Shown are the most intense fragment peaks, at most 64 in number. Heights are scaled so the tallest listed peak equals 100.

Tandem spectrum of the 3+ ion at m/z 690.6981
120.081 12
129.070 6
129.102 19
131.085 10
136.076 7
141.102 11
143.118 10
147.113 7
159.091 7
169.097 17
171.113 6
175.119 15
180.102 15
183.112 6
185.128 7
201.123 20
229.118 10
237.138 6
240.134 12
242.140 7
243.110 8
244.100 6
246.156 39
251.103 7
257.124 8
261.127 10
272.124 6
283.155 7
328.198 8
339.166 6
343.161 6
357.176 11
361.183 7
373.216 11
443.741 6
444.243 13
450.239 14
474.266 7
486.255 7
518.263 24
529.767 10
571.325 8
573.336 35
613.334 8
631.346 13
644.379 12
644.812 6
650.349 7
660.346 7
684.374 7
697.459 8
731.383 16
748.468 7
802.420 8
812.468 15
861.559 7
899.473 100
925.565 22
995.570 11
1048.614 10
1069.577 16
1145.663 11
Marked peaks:
m/z 899.47: y8
m/z 246.16: y2
m/z 518.26: b5
m/z 731.38: y6
m/z 1069.58: y10
m/z 175.12: y1
m/z 450.24: y8^2
m/z 631.35: b6
m/z 240.13: int(PAA)
m/z 261.13: b2
m/z 613.33: b6-H2O
m/z 802.42: y7
m/z 660.35: y5
m/z 474.27: y4
m/z 159.09: immonium W
m/z 361.18: y3
Top candidate: LM[+15.9949]SAVLNQQGLPAAWLDAR
Chance of being right: 99%
Modified residues: oxidation on M2
Formula: C91H148N26O27S
Bond coverage: 12 of 18

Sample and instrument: Sample conditions: material: biological traces on historical clothing; extract: SDS-PAGE single band, trypsin digest. Proteins were proteolysed with trypsin. Run on Orbitrap Astral.